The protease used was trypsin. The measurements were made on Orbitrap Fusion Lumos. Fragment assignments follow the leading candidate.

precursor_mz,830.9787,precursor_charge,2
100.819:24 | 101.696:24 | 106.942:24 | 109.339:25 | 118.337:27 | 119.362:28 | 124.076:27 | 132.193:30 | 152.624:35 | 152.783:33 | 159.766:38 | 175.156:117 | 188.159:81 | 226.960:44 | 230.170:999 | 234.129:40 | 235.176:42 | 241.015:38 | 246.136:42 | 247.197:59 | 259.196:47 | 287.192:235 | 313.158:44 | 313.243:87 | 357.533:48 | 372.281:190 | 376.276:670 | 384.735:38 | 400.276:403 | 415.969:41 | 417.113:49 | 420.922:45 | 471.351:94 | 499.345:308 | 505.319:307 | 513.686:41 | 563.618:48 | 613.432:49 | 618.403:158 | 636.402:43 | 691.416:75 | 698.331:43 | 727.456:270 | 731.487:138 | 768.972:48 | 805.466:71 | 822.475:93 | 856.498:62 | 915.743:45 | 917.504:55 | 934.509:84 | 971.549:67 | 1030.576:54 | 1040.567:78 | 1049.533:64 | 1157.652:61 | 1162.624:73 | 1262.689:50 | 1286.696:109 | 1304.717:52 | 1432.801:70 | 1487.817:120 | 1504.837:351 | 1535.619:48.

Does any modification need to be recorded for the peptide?
Yes. On the peptide: a TMT 6/10/11-plex tag on the N-terminus and a TMT 6/10/11-plex tag on K11.

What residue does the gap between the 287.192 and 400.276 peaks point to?
The interval measures 113.084 and matches leucine or isoleucine (L/I), residue mass 113.084.

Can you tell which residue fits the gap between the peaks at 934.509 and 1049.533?
That is a gap of 115.024, so it matches aspartate (D) (residue mass 115.027).

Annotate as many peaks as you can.
230.170 is tag ion, 259.196 is a(1), 287.192 is b(1), 372.281 is a(2), 376.276 is y(1), 400.276 is b(2), 471.351 is a(3), 499.345 is b(3), 505.319 is y(2), 691.416 is y(4), 727.456 is b(5), 805.466 is y(5), 822.475 is parent-NH3++, 856.498 is b(6), 934.509 is y(6), 1049.533 is y(7), 1162.624 is y(8)

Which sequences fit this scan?
(+229.16)-GLVLDENSVEK(+229.16), very strong, 99%

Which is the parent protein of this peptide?
Extracellular matrix organizing protein FRAS1 (Fras1, Q80T14), residues 2209 to 2219.

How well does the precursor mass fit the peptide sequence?
The theoretical value, m/z 830.9797, yields a relative error of -1.2 ppm.

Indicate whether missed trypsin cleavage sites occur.
Zero missed sites.

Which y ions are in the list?
y1, y2, y4, y5, y6, y7 and y8.